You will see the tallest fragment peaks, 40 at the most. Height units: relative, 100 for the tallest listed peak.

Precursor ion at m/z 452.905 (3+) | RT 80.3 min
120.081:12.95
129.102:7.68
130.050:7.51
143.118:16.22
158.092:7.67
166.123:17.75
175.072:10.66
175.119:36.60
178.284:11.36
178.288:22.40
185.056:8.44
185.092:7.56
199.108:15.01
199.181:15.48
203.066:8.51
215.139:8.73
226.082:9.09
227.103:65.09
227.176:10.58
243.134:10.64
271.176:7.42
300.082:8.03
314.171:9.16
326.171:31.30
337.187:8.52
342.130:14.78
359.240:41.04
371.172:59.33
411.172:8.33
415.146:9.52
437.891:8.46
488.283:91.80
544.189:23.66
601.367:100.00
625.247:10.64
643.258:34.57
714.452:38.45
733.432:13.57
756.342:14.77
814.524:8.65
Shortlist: {"DSDPEVLLEAIR": "99%"}
Modifications: none; Formula: C58H97N15O22; Share of listed intensity explained: 74%; Cleavages seen: 8 of 11; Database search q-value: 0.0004; Protein's organism: Escherichia coli
Fragment ions: 158.092 -> y1-NH3+; 175.072 -> a2+; 175.119 -> y1+; 185.056 -> b2-H2O+; 199.108 -> internal PE-CO; 199.181 -> internal LL-CO; 203.066 -> b2+; 215.139 -> internal LE-CO; 227.103 -> internal PE; 227.176 -> internal LL; 243.134 -> internal LE; 271.176 -> y2-NH3+; 300.082 -> b3-H2O+; 314.171 -> internal LEA; 326.171 -> internal PEV; 342.130 -> internal DPE; 359.240 -> y3+; 415.146 -> b4+; 488.283 -> y4+; 544.189 -> b5+; 601.367 -> y5+; 625.247 -> b6-H2O+; 643.258 -> b6+; 714.452 -> y6+; 756.342 -> b7+

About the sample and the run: In terms of species, the sample is from Escherichia coli. Anti-FLAG pulldown with TEV elution; sulfo-SDA crosslinking (50-1000 µM) with UV stimulation at 365 nm; LysC/trypsin digestion; Superdex peptide SEC fractionation; nanoLC on 50 cm EASY-Spray C18; Orbitrap Fusion Lumos DDA with HCD; xiSEARCH. The protease used was trypsin. Acquisition was done on Orbitrap Fusion Lumos.